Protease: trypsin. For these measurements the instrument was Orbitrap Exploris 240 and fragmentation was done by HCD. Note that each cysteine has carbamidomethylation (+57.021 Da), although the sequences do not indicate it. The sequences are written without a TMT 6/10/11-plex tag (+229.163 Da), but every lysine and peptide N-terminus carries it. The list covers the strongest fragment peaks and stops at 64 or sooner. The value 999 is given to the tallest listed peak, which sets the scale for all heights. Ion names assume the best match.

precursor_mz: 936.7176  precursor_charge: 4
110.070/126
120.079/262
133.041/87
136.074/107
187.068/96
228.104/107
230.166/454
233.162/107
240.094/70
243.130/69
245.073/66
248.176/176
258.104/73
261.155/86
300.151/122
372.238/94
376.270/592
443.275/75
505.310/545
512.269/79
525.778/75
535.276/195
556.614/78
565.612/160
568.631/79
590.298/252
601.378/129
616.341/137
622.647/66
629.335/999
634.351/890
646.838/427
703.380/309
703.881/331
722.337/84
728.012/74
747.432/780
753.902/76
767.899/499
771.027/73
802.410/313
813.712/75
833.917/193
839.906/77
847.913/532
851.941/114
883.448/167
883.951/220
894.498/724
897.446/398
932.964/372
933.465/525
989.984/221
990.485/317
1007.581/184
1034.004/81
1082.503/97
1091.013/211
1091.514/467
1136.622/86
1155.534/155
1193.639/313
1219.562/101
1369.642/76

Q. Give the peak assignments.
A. {"376.27": "y1 +K", "505.31": "y2 +E", "634.35": "y3 +E", "747.43": "y4 +L", "894.50": "y5 +F", "1007.58": "y6 +L", "1136.62": "y7 +E", "1193.64": "y8 +G", "883.45": "y13^2+", "372.24": "b2 +AA", "443.28": "b3 +A", "629.34": "b5 +AD", "525.78": "b8^2+ +HRQ", "590.30": "b9^2+ +E", "646.84": "b10^2+ +L", "703.38": "b11^2+ +I", "767.90": "b12^2+ +E", "512.27": "b12^3+", "847.91": "b13^2+ +C", "565.61": "b13^3+", "897.45": "b14^2+ +V", "932.96": "b15^2+ +A", "989.98": "b16^2+ +N", "1091.01": "b18^2+ +SD", "1155.53": "b19^2+ +E", "1219.56": "b20^2+ +Q", "616.34": "y3-H2O", "1082.50": "b18-NH3^2+", "187.07": "internal-AD", "233.16": "internal-LF-CO", "240.09": "internal-QE-H2O", "243.13": "internal-EL", "245.07": "internal-DE", "258.10": "internal-QE", "261.16": "internal-LF", "300.15": "internal-LGE", "110.07": "H immonium", "120.08": "F immonium", "133.04": "C(cam) immonium", "230.17": "cleaved tag", "703.88": "b11^2+ isotope", "883.95": "y13^2+ isotope", "933.47": "b15^2+ isotope", "990.49": "b16^2+ isotope", "1091.51": "b18^2+ isotope"}

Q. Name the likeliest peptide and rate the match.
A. AAAADHRQELIECVANSDEQLGELFLEEK, secure, 99%

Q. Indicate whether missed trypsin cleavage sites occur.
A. Missed sites: 1, after R7.